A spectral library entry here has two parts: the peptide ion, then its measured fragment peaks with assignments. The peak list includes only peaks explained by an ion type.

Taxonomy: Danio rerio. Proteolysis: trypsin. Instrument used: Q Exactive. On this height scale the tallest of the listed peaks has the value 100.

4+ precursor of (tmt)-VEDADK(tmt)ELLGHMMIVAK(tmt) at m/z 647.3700
110.072 100 imm. H
230.171 28 tag ion
376.277 26 y1
447.312 39 y2
546.382 32 y3
558.817 10 b6(2+)
573.309 11 b3
623.339 34 b7(2+)
659.465 14 y4
679.882 24 b8(2+)
736.423 19 b9(2+)
736.924 20 b9(2+) isotope
759.375 11 b5
764.934 52 b10(2+)
790.504 10 y5
P(correct): 0.99

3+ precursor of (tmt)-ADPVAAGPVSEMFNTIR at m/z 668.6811
104.054 8 imm. M
120.081 9 imm. F
155.082 9 int(GP)
175.119 21 y1
217.082 6 int(SE)
226.119 6 int(AGP)
230.171 36 tag ion
288.203 8 y2
416.235 100 b2
503.295 8 y4
513.288 44 b3
584.362 25 a4
612.356 55 b4
650.363 19 y5
683.392 60 b5
754.430 19 b6
781.402 10 y6
811.452 55 b7
997.480 40 y8
1096.542 10 y9
P(correct): 0.99

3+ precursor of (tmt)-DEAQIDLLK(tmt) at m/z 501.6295
101.072 11 imm. Q
201.123 11 int(ID-CO)
229.119 7 int(ID)
230.170 68 tag ion
345.197 21 b1
359.249 4 y1-NH3
376.276 100 y1
446.245 20 a2
474.240 72 b2
489.360 71 y2
517.282 18 a3
545.277 67 b3
602.444 23 y3
645.341 23 a4
673.336 75 b4
717.471 16 y4
786.418 6 b5
884.420 4 b6-NH3
901.446 31 b6
P(correct): 0.99